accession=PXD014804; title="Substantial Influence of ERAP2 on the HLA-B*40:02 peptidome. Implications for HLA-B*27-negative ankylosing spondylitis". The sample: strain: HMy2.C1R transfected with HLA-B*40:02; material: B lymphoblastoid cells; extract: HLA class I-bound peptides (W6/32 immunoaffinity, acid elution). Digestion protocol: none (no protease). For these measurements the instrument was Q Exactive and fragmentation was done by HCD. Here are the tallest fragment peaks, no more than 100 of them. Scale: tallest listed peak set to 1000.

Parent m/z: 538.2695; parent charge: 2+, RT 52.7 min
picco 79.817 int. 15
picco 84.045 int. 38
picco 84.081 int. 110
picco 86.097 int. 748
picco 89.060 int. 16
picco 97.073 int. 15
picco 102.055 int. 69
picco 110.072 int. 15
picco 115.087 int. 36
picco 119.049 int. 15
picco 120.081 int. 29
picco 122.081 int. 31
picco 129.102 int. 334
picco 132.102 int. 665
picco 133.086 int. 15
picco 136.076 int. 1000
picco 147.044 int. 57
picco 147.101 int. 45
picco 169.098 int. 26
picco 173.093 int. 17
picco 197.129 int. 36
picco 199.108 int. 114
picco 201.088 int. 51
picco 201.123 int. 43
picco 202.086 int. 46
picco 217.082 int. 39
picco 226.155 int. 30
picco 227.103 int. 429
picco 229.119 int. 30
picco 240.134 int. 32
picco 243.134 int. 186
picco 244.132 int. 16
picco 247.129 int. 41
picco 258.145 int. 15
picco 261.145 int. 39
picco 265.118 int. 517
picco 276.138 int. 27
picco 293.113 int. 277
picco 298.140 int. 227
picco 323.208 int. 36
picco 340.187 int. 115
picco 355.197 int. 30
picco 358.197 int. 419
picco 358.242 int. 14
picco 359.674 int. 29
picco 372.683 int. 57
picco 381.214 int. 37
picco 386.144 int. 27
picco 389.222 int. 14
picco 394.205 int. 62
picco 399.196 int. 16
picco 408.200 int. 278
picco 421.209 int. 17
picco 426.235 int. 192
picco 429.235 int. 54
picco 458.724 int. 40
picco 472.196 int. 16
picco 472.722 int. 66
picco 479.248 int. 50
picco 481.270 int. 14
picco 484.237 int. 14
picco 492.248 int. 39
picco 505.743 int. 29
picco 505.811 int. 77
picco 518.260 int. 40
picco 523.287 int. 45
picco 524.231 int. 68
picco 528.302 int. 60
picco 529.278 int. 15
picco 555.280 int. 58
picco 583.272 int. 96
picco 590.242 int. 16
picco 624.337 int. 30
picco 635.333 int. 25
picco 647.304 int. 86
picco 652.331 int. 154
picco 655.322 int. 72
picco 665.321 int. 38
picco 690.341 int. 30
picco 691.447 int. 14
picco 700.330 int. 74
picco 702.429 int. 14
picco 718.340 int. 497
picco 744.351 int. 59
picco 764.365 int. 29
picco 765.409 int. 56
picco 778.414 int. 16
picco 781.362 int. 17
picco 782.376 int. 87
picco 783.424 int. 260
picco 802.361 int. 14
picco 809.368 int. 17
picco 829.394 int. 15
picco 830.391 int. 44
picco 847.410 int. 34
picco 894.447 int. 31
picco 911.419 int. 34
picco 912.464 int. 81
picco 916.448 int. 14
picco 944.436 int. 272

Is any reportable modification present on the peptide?
No, there is none to report.

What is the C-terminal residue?
L/I, that is, leucine or isoleucine.

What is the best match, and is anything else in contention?
YEKPEAPEL
Estimated probability: 0.99

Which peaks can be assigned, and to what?
84.045 = E-H2O immonium, 84.081 = K-NH3 immonium, 86.097 = L/I immonium, 102.055 = E immonium, 132.102 = y1, 136.076 = Y immonium, 169.098 = internal AP, 173.093 = internal EA-CO, 199.108 = internal PE-CO, 201.088 = internal EA, 226.155 = internal KP, 227.103 = internal PE, 240.134 = internal EK-H2O, 243.134 = y2-H2O, 258.145 = internal EK, 261.145 = y2, 265.118 = a2, 293.113 = b2, 298.140 = internal PEA, 340.187 = y3-H2O, 355.197 = internal EKP, 358.197 = y3, 359.674 = b6^2, 399.196 = b7-H2O^2, 408.200 = b7^2, 421.209 = b3, 426.235 = internal KPEA, 429.235 = y4, 472.722 = b8^2, 484.237 = internal EKPE, 518.260 = b4, 647.304 = b5, 690.341 = a6, 700.330 = b6-H2O, 718.340 = b6, 765.409 = y7-H2O, 783.424 = y7, 912.464 = y8, 944.436 = b8

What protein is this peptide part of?
Bifunctional 3'-phosphoadenosine 5'-phosphosulfate synthase 1 (PAPSS1, O43252), residues 192 to 200.

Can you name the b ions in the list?
b2, b3, b4, b5, b6, b7 and b8.

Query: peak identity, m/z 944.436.
m/z 944.436 is identified as b8, representing the first 8 residues (YEKPEAPE), charge 1+.